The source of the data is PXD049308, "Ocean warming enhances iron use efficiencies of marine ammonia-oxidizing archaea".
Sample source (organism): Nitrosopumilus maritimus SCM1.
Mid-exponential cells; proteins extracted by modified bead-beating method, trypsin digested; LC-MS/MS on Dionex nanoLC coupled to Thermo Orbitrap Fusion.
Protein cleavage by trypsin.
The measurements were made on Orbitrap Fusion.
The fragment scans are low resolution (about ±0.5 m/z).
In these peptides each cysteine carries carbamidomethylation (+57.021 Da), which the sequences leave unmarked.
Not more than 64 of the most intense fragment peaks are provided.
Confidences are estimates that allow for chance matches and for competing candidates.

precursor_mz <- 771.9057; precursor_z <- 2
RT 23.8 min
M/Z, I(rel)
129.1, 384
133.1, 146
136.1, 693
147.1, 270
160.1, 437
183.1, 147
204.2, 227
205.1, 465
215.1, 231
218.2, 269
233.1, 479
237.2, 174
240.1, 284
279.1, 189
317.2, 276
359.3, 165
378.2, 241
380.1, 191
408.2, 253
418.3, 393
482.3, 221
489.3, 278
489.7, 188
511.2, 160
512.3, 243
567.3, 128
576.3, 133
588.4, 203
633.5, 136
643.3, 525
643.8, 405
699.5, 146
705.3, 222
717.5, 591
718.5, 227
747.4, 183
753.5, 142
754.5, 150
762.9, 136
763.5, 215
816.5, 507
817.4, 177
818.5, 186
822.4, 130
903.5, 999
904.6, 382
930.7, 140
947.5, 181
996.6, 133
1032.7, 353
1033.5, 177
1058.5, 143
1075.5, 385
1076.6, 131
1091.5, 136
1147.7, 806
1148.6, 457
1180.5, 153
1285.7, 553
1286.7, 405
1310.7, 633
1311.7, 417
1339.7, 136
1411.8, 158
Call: KEPLQEAATELEGK (secure, 98%)
Modifications: none
Formula: C66H111N17O25
Calculated monoisotopic mass: 1541.7937 Da
Precursor mass error: +2.0 ppm
Explained intensity: 22%
Bond coverage: 7 of 13
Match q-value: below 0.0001
Source protein: Short-chain dehydrogenase/reductase SDR (Nmar_1043, A9A3K7)
Precursor neutral mass: 1541.797 Da
Annotated peaks: 129.1 y1-H2O, 147.1 y1, 204.2 y2, 240.1 b2-H2O, 643.3 y12++, 747.4 y7, 762.9 precursor-H2O++, 818.5 y8, 947.5 y9, 1058.5 y10-NH3, 1075.5 y10, 1076.6 y10 13C, 1285.7 y12, 1286.7 y12 13C, 1339.7 b12